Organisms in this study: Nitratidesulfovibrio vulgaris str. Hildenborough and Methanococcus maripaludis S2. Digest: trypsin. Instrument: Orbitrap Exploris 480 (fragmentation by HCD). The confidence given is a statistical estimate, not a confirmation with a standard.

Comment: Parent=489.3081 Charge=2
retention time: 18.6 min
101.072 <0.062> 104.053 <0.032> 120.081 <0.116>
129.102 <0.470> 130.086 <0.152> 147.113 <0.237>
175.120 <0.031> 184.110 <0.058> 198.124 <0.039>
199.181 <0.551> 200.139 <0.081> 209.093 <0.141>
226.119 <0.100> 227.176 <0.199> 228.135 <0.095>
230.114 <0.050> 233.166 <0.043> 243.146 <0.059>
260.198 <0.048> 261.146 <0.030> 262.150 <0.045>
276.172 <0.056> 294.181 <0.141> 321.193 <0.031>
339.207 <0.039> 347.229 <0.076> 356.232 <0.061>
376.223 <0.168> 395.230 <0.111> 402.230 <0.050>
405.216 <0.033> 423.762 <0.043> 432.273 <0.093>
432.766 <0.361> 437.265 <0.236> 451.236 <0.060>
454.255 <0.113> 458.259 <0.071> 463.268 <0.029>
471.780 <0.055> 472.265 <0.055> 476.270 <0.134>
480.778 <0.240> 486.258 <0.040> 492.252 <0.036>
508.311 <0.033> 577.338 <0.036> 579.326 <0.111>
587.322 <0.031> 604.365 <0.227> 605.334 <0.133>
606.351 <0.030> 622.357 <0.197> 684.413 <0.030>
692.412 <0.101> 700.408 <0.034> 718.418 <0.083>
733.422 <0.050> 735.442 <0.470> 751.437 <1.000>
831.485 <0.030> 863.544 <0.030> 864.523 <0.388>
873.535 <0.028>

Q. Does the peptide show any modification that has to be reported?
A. No modifications to list.

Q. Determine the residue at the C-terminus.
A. Lysine, written K.

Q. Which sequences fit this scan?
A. ILFKESIK (confidence 0.99)

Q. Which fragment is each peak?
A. 751.437: y6, 199.181: a2, 129.102: y1-18, 864.523: y7, 432.766: y7^2, 147.113: y1, 604.365: y5, 227.176: b2, 376.223: y6^2, 130.086: y1-17, 476.270: y4, 120.081: immonium F, 718.418: b6, 347.229: y3, 458.259: y4-18, 356.232: b3-18, 276.172: int FK, 733.422: y6-18, 260.198: y2, 423.762: y7-18^2, 700.408: b6-18, 405.216: int FKE, 831.485: b7
Probable second peptide in the scan: NKLNITFK, charge 2, m/z 489.29; its peaks: 243.146: b2, 294.181: y2, 395.230: y3, 508.311: y4, 622.357: y5, 735.442: y6